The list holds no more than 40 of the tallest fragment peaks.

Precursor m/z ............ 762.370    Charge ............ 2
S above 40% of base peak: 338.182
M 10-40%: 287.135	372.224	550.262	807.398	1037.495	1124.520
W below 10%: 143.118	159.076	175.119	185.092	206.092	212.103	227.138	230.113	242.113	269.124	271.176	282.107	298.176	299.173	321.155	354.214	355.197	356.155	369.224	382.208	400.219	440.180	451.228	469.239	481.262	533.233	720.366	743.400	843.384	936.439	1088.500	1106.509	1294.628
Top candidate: TGAGISTESGIPDYR 99%
PTMs: none
Chemical formula: C64H102N18O25
Share of listed intensity explained: 85%
Species: Homo sapiens
Labelled peaks:
- b2, 159.076
- y1, 175.119
- b3-H2O, 212.103
- b3, 230.113
- b4-H2O, 269.124
- b4, 287.135
- int(GAGI), 299.173
- y2-NH3, 321.155
- y2, 338.182
- int(SGIP), 355.197
- a5, 372.224
- b5-H2O, 382.208
- b5, 400.219
- b6-H2O, 469.239
- y4-NH3, 533.233
- y4, 550.262
- y6, 720.366
- y7, 807.398
- b10-H2O, 843.384
- y8, 936.439
- y9, 1037.495
- y10-H2O, 1106.509
- y10, 1124.520
- y12, 1294.628

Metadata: Species: Homo sapiens. Precursor fragmentation: HCD.